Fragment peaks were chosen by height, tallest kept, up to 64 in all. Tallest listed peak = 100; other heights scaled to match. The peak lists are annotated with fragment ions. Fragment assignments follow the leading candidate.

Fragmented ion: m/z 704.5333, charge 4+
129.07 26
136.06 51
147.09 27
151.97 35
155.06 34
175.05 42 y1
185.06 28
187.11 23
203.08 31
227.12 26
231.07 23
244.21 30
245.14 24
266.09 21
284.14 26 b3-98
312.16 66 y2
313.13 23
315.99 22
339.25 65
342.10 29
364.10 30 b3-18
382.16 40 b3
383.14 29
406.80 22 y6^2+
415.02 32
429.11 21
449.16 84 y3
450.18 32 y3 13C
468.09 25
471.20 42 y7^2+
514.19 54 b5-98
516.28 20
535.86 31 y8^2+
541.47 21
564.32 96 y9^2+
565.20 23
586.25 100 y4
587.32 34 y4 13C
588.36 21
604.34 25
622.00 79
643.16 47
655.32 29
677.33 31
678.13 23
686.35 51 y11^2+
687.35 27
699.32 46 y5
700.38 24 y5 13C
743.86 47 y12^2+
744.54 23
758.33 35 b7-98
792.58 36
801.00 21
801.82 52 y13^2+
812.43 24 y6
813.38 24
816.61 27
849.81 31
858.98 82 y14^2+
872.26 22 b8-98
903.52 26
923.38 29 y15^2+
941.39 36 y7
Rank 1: S(ph)LTMVEDNEDDDEDGEELLHHHR
Confidence: 90%
Not ruled out: SLT(ph)MVEDNEDDDEDGEELLHHHR (10%)
The peaks do not settle the modification site.
Chemical formula: C110H168N33O50PS
Theoretical neutral mass: 2814.1076 Da
Matched intensity: 50%
Protein match: Prelamin-A/C (Lmna, P48678)
Position in protein: 546-568

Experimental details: The origin of the sample is Mus musculus. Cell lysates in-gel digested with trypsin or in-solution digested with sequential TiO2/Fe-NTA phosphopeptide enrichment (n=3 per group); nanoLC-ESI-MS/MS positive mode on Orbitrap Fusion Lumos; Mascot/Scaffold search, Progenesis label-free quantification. Sample details: material: endothelial cells; extract: phosphopeptide enrichment, TiO2. Run on Orbitrap Fusion Lumos. Fragment m/z values are accurate only to about 0.5.